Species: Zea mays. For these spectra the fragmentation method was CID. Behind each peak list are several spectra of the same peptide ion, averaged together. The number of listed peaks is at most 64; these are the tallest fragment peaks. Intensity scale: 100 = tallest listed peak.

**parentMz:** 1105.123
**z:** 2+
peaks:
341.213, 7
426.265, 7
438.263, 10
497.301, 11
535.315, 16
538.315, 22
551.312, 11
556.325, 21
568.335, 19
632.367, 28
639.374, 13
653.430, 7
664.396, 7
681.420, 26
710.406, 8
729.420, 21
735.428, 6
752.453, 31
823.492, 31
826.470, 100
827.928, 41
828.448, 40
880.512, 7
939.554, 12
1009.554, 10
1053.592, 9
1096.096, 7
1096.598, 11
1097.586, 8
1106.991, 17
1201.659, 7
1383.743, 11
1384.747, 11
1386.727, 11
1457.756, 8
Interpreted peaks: 341.213 (y_3 +PPK), 438.263 (y_4 +P), 535.315 (y_5 +P), 632.367 (y_6 +P), 729.420 (y_7 +P), 826.470 (y_8 +P), 939.554 (y_9 +L), 1053.592 (y_10 +N), 1386.727 (y_13 +GEF), 1457.756 (y_14 +A), 426.265 (b_4), 497.301 (b_5 +A), 568.335 (b_6 +A), 681.420 (b_7 +L), 752.453 (b_8 +A), 823.492 (b_9 +A), 880.512 (b_10 +G), 1009.554 (b_11 +E), 1383.743 (b_14 +FNL), 551.312 (b_6-NH3), 664.396 (b_7-NH3), 735.428 (b_8-NH3), 653.430 (a_7), 1096.096 (p-H2O 2+), 1096.598 (p-NH3 2+), 1384.747 (b_14 isotope)
Best hit: QLIAAALAAGEFNLPPPPPPPK - confident, 99%
Theoretical neutral mass: 2208.2307 Da
Explained intensity: 71%
Order not shown by the fragments: Q1-A4, P20-K22